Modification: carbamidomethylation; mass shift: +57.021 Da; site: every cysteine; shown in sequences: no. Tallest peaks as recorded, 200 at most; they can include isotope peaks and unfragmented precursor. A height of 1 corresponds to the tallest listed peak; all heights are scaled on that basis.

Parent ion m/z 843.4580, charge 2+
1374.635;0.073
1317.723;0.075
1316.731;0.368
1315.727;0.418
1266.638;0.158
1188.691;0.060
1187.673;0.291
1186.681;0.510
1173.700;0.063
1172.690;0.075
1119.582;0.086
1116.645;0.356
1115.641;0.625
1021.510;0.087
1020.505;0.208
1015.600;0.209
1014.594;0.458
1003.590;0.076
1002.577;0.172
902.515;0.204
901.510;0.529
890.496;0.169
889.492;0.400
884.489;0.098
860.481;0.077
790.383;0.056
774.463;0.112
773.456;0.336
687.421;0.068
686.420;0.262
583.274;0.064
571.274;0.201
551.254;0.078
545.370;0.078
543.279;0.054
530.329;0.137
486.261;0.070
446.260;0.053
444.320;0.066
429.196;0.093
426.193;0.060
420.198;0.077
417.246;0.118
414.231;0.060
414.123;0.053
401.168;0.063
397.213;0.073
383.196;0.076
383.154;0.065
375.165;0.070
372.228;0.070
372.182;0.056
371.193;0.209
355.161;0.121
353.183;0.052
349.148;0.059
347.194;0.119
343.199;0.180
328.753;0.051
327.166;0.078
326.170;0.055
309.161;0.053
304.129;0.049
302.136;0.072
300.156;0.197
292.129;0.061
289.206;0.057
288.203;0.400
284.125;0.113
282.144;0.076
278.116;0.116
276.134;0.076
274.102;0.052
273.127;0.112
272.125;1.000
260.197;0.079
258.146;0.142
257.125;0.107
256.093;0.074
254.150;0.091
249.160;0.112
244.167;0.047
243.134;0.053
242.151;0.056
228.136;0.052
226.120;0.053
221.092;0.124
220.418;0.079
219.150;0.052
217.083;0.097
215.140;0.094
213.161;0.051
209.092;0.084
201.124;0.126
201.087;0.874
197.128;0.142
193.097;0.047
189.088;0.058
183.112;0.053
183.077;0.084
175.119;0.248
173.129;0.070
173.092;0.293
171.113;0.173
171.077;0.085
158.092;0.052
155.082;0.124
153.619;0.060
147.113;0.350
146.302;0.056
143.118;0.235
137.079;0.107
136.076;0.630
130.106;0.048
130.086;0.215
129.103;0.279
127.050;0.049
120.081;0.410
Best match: AEAVEATLQSGVLEIR (very strong)
Modified residues: none
Molecular formula: C72H124N20O26
Calculated mass: 1684.8996 Da
Error: +1.1 ppm
Matched intensity: 56%
Observed mass: 1684.901 Da
Order taken from the database: A1-E2, G11-V12
Ion assignments: 143.118 [int. AV-CO] | 158.092 [y(1)-NH3] | 171.113 [int. AV] | 173.092 [a(2)] | 175.119 [y(1)] | 183.077 [b(2)-H2O] | 197.128 [int. TL-H2O] | 201.087 [b(2)] | 213.161 [int. VL] | 215.140 [int. TL] | 242.151 [int. LQ] | 243.134 [int. LE] | 272.125 [b(3)] | 273.127 [b(3) isotope] | 282.144 [int. EAV-H2O] | 284.125 [int. EAT-H2O] | 288.203 [y(2)] | 289.206 [y(2) isotope] | 300.156 [int. EAV] | 302.136 [int. EAT] | 343.199 [a(4)] | 353.183 [b(4)-H2O] | 371.193 [b(4)] | 417.246 [y(3)] | 429.196 [int. EAVE] | 530.329 [y(4)] | 543.279 [a(6)] | 571.274 [b(6)] | 686.420 [y(6)] | 687.421 [y(6) isotope] | 773.456 [y(7)] | 774.463 [y(7) isotope] | 884.489 [y(8)-NH3] | 901.510 [y(8)] | 902.515 [y(8) isotope] | 1014.594 [y(9)] | 1015.600 [y(9) isotope] | 1115.641 [y(10)] | 1116.645 [y(10) isotope] | 1186.681 [y(11)] | 1315.727 [y(12)] | 1316.731 [y(12) isotope] | 1317.723 [y(12) 2nd isotope]

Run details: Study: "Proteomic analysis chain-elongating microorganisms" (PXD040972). Sample details: organism: Clostridium kluyveri-dominated enrichment culture; material: cell pellet; medium: mineral medium. Proteolysis: trypsin. How were the spectra acquired? On Q Exactive, using HCD.